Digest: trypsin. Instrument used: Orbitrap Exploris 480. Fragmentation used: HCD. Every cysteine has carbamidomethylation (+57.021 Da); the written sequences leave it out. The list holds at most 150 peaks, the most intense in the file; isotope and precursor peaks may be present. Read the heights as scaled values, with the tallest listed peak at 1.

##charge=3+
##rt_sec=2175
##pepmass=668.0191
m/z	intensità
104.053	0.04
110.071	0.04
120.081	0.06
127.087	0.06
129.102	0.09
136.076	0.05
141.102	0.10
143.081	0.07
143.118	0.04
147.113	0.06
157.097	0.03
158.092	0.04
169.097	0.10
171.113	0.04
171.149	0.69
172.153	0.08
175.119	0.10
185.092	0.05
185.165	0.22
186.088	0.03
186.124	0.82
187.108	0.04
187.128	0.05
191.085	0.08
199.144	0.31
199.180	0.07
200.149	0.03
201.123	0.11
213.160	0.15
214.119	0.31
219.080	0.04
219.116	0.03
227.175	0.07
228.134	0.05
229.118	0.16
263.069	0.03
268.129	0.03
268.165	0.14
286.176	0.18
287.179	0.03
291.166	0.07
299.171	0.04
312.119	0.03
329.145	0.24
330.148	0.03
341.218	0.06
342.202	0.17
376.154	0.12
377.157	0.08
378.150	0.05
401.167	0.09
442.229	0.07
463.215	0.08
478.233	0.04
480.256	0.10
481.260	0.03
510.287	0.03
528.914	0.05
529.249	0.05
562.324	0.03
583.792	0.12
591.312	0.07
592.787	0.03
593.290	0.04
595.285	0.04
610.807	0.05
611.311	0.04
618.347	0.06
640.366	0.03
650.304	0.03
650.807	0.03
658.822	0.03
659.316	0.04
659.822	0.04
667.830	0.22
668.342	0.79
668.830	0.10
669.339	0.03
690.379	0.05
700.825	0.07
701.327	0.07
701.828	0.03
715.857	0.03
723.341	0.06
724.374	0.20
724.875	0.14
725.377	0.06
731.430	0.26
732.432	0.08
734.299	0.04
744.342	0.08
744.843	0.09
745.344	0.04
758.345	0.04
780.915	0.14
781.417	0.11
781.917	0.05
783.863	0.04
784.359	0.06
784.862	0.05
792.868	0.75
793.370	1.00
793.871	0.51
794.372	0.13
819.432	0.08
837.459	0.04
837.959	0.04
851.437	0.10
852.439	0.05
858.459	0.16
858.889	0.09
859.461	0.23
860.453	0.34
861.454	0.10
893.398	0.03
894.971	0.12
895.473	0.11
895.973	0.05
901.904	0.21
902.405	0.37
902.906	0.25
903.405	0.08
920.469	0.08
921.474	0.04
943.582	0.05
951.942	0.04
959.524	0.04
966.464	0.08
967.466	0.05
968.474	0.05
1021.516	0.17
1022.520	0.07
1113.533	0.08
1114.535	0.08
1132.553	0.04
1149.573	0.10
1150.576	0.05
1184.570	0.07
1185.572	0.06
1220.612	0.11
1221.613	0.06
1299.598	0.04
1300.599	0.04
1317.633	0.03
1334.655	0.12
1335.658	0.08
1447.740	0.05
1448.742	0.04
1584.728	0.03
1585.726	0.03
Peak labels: 147.113 = y1; 291.166 = y3; 463.215 = y5; 591.312 = y6; 690.379 = y7; 920.469 = y9; 1021.516 = y10; 1149.573 = y11; 1220.612 = y12; 610.807 = y12 2+; 1334.655 = y13; 1447.740 = y14; 724.374 = y14 2+; 780.915 = y15 2+; 837.459 = y16 2+; 894.971 = y17 2+; 214.119 = b2; 329.145 = b3; 442.229 = b4; 129.102 = y1-H2O; 1132.553 = y11-NH3; 1317.633 = y13-NH3; 658.822 = y13-H2O 2+; 659.316 = y13-NH3 2+; 715.857 = y14-NH3 2+; 312.119 = b3-NH3; 186.124 = a2; 299.171 = int. LNA; 341.218 = int. ILN; 342.202 = int. DII; 187.128 = a2 isotope; 330.148 = b3 isotope; 611.311 = y12 2+ isotope; 659.822 = y13-NH3 2+ isotope; 724.875 = y14 2+ isotope; 725.377 = y14 2+ 2nd isotope; 781.417 = y15 2+ isotope; 781.917 = y15 2+ 2nd isotope; 837.959 = y16 2+ isotope; 895.473 = y17 2+ isotope; 895.973 = y17 2+ 2nd isotope; 921.474 = y9 isotope; 1022.520 = y10 isotope; 1150.576 = y11 isotope; 1221.613 = y12 isotope; 1335.658 = y13 isotope; 1448.742 = y14 isotope
ID: NVDIILNAQTTEVKGDGSK
Chance of being right: 99%
Could also be: -
Mods: none
Formula: C84H144N24O32
Share of listed intensity explained: 28%
Order not shown by the fragments: N1-V2, T11-E12, G15-D16, G17-S18